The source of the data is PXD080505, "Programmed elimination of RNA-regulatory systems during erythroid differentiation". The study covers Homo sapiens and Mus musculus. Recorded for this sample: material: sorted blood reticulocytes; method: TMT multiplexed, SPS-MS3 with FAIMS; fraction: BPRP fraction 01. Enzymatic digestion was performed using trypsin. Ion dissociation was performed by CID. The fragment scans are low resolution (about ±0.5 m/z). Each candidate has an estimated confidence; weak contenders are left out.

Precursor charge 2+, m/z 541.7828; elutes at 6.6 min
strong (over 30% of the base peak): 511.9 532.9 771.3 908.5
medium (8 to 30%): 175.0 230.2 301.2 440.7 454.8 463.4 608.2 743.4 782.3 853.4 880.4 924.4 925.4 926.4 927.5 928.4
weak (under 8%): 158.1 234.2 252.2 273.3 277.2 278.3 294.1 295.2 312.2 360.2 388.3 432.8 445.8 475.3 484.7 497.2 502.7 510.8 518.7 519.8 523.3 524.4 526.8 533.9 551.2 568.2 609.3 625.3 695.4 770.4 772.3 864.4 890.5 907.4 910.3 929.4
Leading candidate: [TMT6plex]-ASYGYHR [99%]
Chemical formula: C46[13C]4H72N13[15N]O13
Monoisotopic mass: 1081.5508 Da
Precursor error: +0.2 ppm
Matched intensity: 59%
Backbone bonds with an ion: 6 of 6
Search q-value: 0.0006
Ion assignments:
175.0  y1
273.3  a1
301.2  b1
312.2  y2
388.3  b2
454.8  b6²⁺
523.3  a3
532.9  p-H2O²⁺
551.2  b3
608.2  b4
609.3  b4 isotope
695.4  y5
743.4  a5
771.3  b5
772.3  b5 isotope
782.3  y6
880.4  a6
890.5  b6-H2O
908.5  b6